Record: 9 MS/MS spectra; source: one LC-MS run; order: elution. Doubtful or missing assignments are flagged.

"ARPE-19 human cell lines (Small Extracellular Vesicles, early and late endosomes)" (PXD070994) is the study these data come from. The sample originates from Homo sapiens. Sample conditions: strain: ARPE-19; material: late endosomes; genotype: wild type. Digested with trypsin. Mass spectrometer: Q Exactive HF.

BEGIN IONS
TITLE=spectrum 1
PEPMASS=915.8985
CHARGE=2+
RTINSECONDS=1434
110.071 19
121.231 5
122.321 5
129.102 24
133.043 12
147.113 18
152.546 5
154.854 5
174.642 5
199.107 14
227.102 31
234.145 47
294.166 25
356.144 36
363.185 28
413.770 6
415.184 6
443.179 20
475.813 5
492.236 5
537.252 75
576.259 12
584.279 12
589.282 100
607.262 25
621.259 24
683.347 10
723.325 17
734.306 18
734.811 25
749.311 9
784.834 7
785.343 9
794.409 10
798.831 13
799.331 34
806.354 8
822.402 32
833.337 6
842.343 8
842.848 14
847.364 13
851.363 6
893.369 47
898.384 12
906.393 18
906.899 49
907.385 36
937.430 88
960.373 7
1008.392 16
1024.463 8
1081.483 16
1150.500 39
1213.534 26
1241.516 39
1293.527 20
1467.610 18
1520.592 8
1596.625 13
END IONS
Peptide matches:
1) HRQDWVDSGC[+57.0215]PEESK picked at isotope +1 [very high, 99%]
Molecular formula: C75H112N24O28S; Theoretical neutral mass: 1828.7799 Da
Identified fragments:
* 147.113 = y1
* 234.145 = y2
* 363.185 = y3
* 492.236 = y4
* 589.282 = y5
* 749.311 = y6
* 893.369 = y8
* 1008.392 = y9
* 1293.527 = y11
* 294.166 = b2
* 537.252 = b4
* 723.325 = b5
* 822.402 = b6
* 937.430 = b7
* 1024.463 = b8
* 1081.483 = b9
* 1241.516 = b10
* 621.259 = b10++
* 1467.610 = b12
* 734.306 = b12++
* 1596.625 = b13
* 798.831 = b13++
* 842.343 = b14++
* 129.102 = y1-H2O
* 833.337 = b14-H2O++
* 794.409 = a6
* 906.393 = precursor-H2O++
* 906.899 = precursor-NH3++
* 199.107 = internal PE-CO
* 227.102 = internal PE
* 356.144 = internal PEE
* 443.179 = internal PEES
* 110.071 = imm(H)
* 133.043 = imm(C(cam))
* 734.811 = b12++ M+1
* 799.331 = b13++ M+1
* 842.848 = b14++ M+1

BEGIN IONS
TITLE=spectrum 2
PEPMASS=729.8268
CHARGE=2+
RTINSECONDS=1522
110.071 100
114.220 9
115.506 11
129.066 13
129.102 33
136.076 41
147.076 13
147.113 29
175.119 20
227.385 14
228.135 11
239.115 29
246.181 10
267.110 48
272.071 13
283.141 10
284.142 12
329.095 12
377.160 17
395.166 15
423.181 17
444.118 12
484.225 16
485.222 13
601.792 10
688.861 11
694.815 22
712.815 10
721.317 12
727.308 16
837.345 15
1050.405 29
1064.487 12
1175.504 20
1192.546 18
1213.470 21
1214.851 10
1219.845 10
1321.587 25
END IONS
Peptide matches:
1) HEQNID[-18.0106]C[+57.0215]GGGYVK [high, 85%]
Molecular formula: C61H91N19O21S; Theoretical neutral mass: 1457.6358 Da
Identified fragments:
* 147.113 = y1
* 246.181 = y2
* 837.345 = y8
* 1064.487 = y10
* 1192.546 = y11
* 1321.587 = y12
* 267.110 = b2
* 395.166 = b3
* 1050.405 = b10
* 1213.470 = b11
* 129.102 = y1-H2O
* 1175.504 = y11-NH3
* 377.160 = b3-H2O
* 239.115 = a2
* 721.317 = precursor-NH3++
* 228.135 = internal NI
* 110.071 = imm(H)
* 136.076 = imm(Y)

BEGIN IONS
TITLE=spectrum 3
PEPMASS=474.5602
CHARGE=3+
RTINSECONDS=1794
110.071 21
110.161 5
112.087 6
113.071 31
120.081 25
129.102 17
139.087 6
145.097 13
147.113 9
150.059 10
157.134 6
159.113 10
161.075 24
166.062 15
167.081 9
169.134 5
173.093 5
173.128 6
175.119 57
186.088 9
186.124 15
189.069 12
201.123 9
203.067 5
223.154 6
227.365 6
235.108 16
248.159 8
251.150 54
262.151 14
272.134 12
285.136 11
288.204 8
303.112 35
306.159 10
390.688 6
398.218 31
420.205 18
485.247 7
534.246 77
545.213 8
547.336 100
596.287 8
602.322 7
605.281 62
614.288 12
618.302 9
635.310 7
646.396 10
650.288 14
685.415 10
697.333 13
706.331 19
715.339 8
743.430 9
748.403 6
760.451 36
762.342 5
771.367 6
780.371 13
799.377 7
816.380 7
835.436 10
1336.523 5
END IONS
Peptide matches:
1) LHFSETTANNMR picked at isotope +1 [very high, 99%]
Molecular formula: C59H93N19O20S; Theoretical neutral mass: 1419.6565 Da
Identified fragments:
* 175.119 = y1
* 306.159 = y2
* 420.205 = y3
* 534.246 = y4
* 605.281 = y5
* 706.331 = y6
* 251.150 = b2
* 398.218 = b3
* 485.247 = b4
* 614.288 = b5
* 715.339 = b6
* 816.380 = b7
* 596.287 = b5-H2O
* 697.333 = b6-H2O
* 223.154 = a2
* 145.097 = internal TA-CO
* 173.093 = internal TA
* 186.088 = internal AN
* 235.108 = internal FS
* 285.136 = internal HF
* 110.071 = imm(H)
* 112.087 = imm(R-NH3)
* 120.081 = imm(F)

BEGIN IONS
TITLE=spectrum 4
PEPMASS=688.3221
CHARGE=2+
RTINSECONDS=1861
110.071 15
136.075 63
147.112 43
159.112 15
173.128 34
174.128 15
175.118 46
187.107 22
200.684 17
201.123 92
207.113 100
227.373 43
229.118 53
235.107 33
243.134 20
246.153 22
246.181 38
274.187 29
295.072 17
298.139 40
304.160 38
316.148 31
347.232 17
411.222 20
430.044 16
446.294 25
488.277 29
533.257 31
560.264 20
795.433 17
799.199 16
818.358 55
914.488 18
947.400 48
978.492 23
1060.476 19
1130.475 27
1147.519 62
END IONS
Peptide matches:
1) VESLEQEAAN[+0.9840]ER [very high, 98%]
Molecular formula: C55H90N16O25; Theoretical neutral mass: 1374.6263 Da
Identified fragments:
* 175.118 = y1
* 304.160 = y2
* 818.358 = y7
* 947.400 = y8
* 1060.476 = y9
* 1147.519 = y10
* 229.118 = b2
* 316.148 = b3
* 298.139 = b3-H2O
* 411.222 = b4-H2O
* 201.123 = a2
* 243.134 = internal LE

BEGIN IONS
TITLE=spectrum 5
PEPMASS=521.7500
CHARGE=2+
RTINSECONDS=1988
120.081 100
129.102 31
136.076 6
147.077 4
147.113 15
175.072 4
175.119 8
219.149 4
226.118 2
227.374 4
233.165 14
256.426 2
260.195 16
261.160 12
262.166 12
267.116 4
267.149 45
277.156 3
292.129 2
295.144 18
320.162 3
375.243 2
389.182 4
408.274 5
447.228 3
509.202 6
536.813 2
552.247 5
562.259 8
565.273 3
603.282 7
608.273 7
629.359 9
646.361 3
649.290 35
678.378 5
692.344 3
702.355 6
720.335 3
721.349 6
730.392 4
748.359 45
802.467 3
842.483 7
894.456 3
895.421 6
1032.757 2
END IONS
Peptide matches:
1) FFVSS[+27.9949]SQGR [moderate, 80%]
2) FFVSSS[+27.9949]QGR [very low, 5%]
Identified fragments for the first candidate:
* 175.119 = y1
* 447.228 = y4
* 562.259 = y5
* 649.290 = y6
* 748.359 = y7
* 895.421 = y8
* 295.144 = b2
* 267.149 = a2
* 120.081 = imm(F)

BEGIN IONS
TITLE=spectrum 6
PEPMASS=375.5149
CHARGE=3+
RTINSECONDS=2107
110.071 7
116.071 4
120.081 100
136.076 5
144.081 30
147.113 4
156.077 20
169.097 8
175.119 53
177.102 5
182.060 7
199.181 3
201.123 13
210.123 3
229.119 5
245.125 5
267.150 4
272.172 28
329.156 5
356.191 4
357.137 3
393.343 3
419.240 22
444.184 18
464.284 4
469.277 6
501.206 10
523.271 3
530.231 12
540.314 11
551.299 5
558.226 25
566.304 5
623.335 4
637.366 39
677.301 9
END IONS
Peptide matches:
1) RGDDGGFFPR picked at isotope +1 [very high, 99%]
Molecular formula: C49H70N16O15; Theoretical neutral mass: 1122.5207 Da
Identified fragments:
* 175.119 = y1
* 272.172 = y2
* 419.240 = y3
* 210.123 = y3++
* 566.304 = y4
* 623.335 = y5
* 329.156 = b3
* 444.184 = b4
* 501.206 = b5
* 558.226 = b6
* 156.077 = b3-H2O++
* 530.231 = a6
* 120.081 = imm(F)

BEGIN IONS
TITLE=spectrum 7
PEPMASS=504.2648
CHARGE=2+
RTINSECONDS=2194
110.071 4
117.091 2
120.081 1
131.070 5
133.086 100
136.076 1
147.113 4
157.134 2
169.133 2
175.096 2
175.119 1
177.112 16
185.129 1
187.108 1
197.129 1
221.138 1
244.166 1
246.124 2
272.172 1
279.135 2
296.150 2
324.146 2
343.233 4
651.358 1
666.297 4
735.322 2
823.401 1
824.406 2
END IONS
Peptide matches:
1) LAGDIEHPR [moderate, 65%]
Identified fragments:
* 175.119 = y1
* 272.172 = y2
* 651.358 = y5
* 823.401 = y7
* 185.129 = b2
* 157.134 = a2
* 110.071 = imm(H)

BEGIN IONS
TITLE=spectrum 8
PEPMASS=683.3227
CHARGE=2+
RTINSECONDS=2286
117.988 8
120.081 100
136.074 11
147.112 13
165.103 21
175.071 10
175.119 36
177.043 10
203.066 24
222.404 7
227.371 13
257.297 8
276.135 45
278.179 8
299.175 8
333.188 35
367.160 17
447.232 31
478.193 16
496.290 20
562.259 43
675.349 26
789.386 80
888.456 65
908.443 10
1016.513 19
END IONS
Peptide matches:
1) SDFQVNLN[+0.9840]NASR [moderate, 75%]
2) SDFQVNLNN[+0.9840]ASR [very low, 25%]
Identified fragments for the first candidate:
* 175.119 = y1
* 333.188 = y3
* 447.232 = y4
* 562.259 = y5
* 675.349 = y6
* 789.386 = y7
* 888.456 = y8
* 1016.513 = y9
* 203.066 = b2
* 478.193 = b4
* 175.071 = a2
* 276.135 = internal FQ
* 120.081 = imm(F)

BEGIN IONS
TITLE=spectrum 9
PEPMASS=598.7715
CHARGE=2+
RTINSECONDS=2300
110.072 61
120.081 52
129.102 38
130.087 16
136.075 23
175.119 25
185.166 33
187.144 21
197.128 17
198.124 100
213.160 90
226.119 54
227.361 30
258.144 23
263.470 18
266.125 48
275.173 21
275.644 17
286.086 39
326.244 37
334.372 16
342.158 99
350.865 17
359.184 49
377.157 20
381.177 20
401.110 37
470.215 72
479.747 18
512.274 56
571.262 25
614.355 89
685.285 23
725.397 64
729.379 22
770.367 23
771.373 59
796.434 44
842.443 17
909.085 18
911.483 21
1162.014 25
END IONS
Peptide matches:
1) C[+39.9949]AADAGRPPGEL [low, 40%]
Identified fragments:
* 512.274 = y5
* 725.397 = y7
* 796.434 = y8
* 286.086 = b3
* 401.110 = b4
* 685.285 = b7